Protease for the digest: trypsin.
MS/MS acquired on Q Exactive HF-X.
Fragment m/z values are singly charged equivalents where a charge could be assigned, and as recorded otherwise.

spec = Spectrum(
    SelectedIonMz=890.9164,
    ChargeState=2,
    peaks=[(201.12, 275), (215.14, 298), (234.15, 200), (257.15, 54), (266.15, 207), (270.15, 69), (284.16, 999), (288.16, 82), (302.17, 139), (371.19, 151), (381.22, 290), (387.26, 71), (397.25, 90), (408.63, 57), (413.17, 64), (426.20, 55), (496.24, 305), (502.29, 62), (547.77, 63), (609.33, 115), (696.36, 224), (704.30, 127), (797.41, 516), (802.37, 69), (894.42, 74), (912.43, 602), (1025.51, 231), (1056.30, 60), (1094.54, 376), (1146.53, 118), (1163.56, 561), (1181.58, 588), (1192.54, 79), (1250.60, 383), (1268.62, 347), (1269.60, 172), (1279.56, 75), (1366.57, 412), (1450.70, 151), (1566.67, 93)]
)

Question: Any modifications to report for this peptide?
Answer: Yes, report phosphorylation on S7.

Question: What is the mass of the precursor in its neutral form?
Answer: Using (m/z − 1.00728) × 2, the mass is 1779.818 Da.

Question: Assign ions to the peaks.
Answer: 201.12 -> int(SL) | 215.14 -> b2+ | 234.15 -> y2+ | 270.15 -> int(SLS-H2O) | 284.16 -> b3-H2O+ | 288.16 -> int(SLS) | 302.17 -> b3+ | 381.22 -> y3+ | 397.25 -> b4-H2O+ | 496.24 -> y4+ | 502.29 -> b5+ | 547.77 -> y10-H3PO4++ | 609.33 -> y5+ | 696.36 -> y6+ | 797.41 -> y7+ | 894.42 -> y8-H2O+ | 912.43 -> y8+ | 1025.51 -> y9+ | 1094.54 -> y10-H3PO4+ | 1181.58 -> y11-H3PO4+ | 1192.54 -> y10+ | 1268.62 -> y12-H3PO4+ | 1279.56 -> y11+ | 1366.57 -> y12+ | 1566.67 -> y14+

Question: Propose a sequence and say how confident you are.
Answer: ITSLSSS(+79.97)LDTSLDFSK (0.98)

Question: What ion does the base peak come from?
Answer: The peak at m/z 284.16 is the ion b3-H2O+, which here means the first 3 residues (ITS), charge 1+ after loss of water.

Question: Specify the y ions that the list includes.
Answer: y2, y3, y4, y5, y6, y7, y8, y9, y10, y11, y12 and y14.

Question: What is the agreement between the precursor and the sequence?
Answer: From the calculated m/z, 890.9162, an error of +0.2 ppm follows.